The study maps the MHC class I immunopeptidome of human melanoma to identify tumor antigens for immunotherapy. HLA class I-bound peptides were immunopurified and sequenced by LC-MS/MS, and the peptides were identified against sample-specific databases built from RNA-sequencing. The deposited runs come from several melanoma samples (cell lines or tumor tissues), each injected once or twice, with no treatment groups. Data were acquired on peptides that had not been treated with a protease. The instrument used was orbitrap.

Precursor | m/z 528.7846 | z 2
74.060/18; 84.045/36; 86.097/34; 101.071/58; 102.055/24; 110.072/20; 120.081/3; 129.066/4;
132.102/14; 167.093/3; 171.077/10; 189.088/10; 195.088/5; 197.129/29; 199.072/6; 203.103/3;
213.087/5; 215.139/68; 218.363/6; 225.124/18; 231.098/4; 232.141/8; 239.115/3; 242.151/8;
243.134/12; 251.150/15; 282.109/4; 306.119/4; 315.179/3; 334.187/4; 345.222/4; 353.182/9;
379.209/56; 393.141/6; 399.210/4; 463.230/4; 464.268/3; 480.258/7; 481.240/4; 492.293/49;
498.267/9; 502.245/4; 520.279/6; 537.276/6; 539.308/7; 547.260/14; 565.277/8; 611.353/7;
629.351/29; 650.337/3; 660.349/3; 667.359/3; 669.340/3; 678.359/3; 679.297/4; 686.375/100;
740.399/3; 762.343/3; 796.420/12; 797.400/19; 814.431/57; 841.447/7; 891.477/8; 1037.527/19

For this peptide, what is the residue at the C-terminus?
F, phenylalanine.

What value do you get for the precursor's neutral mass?
Take the m/z, subtract 1.00728, multiply what remains by 2, and you get 1055.555 Da.

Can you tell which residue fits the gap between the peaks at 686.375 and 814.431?
gap=128.056; residue=glutamine (Q); residue mass=128.059

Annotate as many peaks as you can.
mz,ion
379.209,y3 +GRF
492.293,y4 +I
629.351,y5 +H
315.179,y5++
686.375,y6 +G
814.431,y7 +Q
464.268,y8++ +L
243.134,b2 +EL
565.277,b5 +QGH
678.359,b6 +I
891.477,b8 +GR
669.340,y6-NH3
797.400,y7-NH3
399.210,y7-NH3++
225.124,b2-H2O
353.182,b3-H2O
547.260,b5-H2O
660.349,b6-H2O
102.055,a1
215.139,a2
537.276,a5
167.093,int GH-CO
195.088,int GH
242.151,int LQ
251.150,int HI
84.045,Imm-E-H2O
86.097,Imm-L/I
101.071,Imm-Q
110.072,Imm-H
120.081,Imm-F

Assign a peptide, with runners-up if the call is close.
ELQGHIGRF
ID confidence: 99%

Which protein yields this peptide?
Nuclear pore complex protein Nup205 (NUP205, Q92621), residues 1703 to 1711.

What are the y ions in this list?
y3, y4, y5, y6, y7 and y8.

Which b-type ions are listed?
b2, b5, b6 and b8.